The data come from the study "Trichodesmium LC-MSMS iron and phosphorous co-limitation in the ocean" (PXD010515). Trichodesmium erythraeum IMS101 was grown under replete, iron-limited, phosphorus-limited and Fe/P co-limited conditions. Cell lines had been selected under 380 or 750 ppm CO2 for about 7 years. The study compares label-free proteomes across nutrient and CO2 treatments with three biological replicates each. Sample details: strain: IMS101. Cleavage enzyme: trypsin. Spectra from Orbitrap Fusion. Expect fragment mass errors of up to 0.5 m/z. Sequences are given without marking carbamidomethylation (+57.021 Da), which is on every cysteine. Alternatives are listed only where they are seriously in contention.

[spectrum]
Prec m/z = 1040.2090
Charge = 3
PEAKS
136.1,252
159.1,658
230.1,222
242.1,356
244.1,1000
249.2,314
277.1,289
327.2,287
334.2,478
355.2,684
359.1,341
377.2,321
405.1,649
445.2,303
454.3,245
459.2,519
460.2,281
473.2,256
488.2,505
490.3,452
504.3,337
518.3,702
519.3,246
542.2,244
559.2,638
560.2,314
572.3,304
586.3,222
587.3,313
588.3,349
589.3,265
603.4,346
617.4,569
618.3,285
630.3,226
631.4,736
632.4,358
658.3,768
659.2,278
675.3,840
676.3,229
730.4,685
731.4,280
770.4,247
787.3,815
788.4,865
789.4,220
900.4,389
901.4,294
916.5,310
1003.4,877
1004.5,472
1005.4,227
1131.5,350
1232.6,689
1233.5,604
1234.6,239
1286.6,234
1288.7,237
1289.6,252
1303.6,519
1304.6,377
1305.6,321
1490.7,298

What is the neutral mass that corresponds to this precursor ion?
Subtract 1.00728 from the m/z and multiply the result by 3: 3117.605 Da.

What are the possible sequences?
YLGALIVPNFEAVELWATQSQLSESQPK
Confidence: firm

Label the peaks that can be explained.
244.1  y2 +PK
459.2  y4 +SQ
230.1  y4²⁺
588.3  y5 +E
675.3  y6 +S
788.4  y7 +L
916.5  y8 +Q
1003.4  y9 +S
1131.5  y10 +Q
1232.6  y11 +T
1303.6  y12 +A
277.1  b2 +YL
334.2  b3 +G
405.1  b4 +A
518.3  b5 +L
631.4  b6 +I
730.4  b7 +V
1288.7  b12
770.4  y7-H2O
1286.6  y12-NH3
249.2  a2
136.1  imm. Y
159.1  imm. W
519.3  b5+i
632.4  b6+i
676.3  y6+i
731.4  b7+i
789.4  y7+i
1004.5  y9+i
1233.5  y11+i
1304.6  y12+i

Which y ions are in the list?
y2, y4, y5, y6, y7, y8, y9, y10, y11 and y12.